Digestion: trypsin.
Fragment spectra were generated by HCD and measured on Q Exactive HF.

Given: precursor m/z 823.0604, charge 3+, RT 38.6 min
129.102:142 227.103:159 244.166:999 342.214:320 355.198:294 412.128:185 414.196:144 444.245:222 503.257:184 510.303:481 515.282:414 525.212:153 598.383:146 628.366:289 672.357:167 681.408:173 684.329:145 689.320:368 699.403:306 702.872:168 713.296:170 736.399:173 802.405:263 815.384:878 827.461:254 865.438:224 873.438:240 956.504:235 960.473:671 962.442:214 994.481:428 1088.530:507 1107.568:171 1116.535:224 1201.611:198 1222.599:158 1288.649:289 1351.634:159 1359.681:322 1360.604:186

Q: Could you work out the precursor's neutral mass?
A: Evaluating 3 × (m/z − 1.00728) gives 2466.159 Da.

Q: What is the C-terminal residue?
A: It is lysine (K).

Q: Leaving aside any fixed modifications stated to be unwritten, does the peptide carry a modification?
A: Affirmative: carbamidomethylation on C14.

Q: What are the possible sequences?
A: KAAAPAPEEELDEC(cam)EQALAAEPK
Reliability: 0.99

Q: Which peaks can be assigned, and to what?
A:
  129.102 y1-H2O
  227.103 PE internal
  244.166 y2
  342.214 b4
  355.198 y3-H2O
  444.245 y4
  510.303 b6
  515.282 y5
  628.366 y6
  699.403 y7
  713.296 PEEELD internal
  736.399 b8
  827.461 y8
  865.438 b9
  956.504 y9
  994.481 b10
  1107.568 b11
  1116.535 y10
  1222.599 b12
  1351.634 b13
  1360.604 y12
Probably co-isolated: QC(cam)ATLQAAIADAEQR (2+), giving y4 503.257, y6 689.320, y7 802.405, y8 873.438